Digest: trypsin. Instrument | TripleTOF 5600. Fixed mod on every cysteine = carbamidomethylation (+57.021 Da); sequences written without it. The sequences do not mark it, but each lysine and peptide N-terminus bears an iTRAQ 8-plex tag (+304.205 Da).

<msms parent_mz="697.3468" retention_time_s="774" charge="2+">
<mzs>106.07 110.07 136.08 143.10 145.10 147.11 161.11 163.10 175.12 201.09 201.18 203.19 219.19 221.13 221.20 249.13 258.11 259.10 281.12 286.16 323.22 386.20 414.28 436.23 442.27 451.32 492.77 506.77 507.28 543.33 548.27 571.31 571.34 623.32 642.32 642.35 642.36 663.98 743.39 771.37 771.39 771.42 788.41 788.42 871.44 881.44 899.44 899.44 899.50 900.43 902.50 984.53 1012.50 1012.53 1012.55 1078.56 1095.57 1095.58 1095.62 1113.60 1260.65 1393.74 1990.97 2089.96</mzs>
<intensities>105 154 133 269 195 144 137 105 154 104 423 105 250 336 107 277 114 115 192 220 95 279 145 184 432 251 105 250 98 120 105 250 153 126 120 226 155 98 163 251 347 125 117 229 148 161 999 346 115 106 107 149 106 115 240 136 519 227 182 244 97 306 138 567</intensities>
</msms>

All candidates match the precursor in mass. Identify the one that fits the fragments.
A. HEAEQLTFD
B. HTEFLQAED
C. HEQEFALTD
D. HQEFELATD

Option A: HEAEQLTFD. Counting the matched b and y ions gives 9 for A, 3 for B, 3 for C and 2 for D.

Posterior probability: 0.99
Peak identities: [(442.27, "b1"), (571.31, "b2"), (642.35, "b3"), (771.39, "b4"), (386.20, "b4(2+)"), (899.44, "b5"), (1012.53, "b6"), (506.77, "b6(2+)"), (1260.65, "b8"), (881.44, "b5-H2O"), (1095.57, "b7-H2O"), (414.28, "a1"), (543.33, "a2"), (743.39, "a4"), (110.07, "Imm-H")]